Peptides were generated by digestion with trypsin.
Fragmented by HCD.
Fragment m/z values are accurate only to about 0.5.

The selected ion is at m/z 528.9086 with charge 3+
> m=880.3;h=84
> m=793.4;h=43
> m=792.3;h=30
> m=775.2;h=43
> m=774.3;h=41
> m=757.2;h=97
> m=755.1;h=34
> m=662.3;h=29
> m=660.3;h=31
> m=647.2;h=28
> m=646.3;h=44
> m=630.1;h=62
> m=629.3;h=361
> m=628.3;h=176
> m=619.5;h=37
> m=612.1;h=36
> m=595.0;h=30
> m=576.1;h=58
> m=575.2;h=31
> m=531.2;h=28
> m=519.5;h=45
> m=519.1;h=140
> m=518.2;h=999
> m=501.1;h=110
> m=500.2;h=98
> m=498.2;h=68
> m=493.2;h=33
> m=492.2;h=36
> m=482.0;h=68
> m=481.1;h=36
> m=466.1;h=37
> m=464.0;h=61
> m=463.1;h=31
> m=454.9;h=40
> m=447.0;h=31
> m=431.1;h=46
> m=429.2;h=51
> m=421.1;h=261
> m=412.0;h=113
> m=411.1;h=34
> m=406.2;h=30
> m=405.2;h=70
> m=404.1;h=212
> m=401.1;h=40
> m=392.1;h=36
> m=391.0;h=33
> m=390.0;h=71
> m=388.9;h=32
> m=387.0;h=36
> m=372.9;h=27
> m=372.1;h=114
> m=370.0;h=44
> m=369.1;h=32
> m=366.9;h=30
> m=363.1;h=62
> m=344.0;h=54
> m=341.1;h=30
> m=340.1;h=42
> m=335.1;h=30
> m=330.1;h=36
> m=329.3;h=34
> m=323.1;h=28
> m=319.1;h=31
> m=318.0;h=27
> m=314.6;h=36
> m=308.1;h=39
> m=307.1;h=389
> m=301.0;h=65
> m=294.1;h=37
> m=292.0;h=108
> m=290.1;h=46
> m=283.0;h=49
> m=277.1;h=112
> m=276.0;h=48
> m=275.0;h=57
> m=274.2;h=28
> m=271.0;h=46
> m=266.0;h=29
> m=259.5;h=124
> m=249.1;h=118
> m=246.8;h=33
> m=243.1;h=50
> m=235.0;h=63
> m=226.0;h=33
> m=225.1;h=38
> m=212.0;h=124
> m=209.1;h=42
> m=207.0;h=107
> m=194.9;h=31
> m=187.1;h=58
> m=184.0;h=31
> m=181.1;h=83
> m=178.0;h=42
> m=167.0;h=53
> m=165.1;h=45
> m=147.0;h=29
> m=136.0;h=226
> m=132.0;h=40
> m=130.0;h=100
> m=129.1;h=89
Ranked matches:
- IYQNGESFQPNC(cam)K	0.99
PTMs: carbamidomethylation on C12; Molecular formula: C68H101N19O23S; Calculated monoisotopic mass: 1583.7038 Da; Share of listed intensity explained: 51%; Bond coverage: 8 of 12; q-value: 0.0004
Identified fragments:
147.0,y(1) +K
307.1,y(2) +C(cam)
421.1,y(3) +N
518.2,y(4) +P
259.5,y(4)²⁺
793.4,y(6) +FQ
880.3,y(7) +S
277.1,b(2) +IY
576.1,b(5) +QNG
792.3,b(7) +ES
129.1,y(1)-H2O
130.0,y(1)-NH3
404.1,y(3)-NH3
500.2,y(4)-H2O
628.3,y(5)-H2O
629.3,y(5)-NH3
249.1,a(2)
501.1,y(4)-NH3 or b(4)-H2O
136.0,immonium Y
519.1,y(4) isotope
630.1,y(5)-NH3 isotope